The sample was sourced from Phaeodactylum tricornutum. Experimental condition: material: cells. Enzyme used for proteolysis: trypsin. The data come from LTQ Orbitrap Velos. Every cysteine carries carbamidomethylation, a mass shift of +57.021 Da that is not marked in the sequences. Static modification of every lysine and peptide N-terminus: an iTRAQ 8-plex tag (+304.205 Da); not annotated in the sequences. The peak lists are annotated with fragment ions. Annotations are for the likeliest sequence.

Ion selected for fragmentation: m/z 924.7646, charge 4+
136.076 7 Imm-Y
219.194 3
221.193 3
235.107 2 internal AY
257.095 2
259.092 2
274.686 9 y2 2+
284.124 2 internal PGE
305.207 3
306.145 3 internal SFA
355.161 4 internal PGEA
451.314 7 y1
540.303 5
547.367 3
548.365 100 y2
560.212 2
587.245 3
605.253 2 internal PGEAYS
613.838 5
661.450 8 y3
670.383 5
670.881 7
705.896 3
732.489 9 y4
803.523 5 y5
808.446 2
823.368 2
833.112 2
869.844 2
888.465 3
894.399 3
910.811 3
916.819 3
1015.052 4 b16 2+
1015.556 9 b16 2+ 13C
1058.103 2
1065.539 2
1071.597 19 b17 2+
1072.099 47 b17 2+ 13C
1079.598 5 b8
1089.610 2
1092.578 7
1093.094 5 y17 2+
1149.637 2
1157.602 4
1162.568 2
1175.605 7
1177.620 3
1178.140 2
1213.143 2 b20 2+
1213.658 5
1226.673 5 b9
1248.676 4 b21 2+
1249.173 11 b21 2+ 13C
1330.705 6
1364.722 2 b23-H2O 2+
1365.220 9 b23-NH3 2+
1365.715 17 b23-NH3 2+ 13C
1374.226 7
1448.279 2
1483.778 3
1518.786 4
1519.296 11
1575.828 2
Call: TAM(diox)LAVVGFIATDFVRIPGEAYSFAAIPK - 40%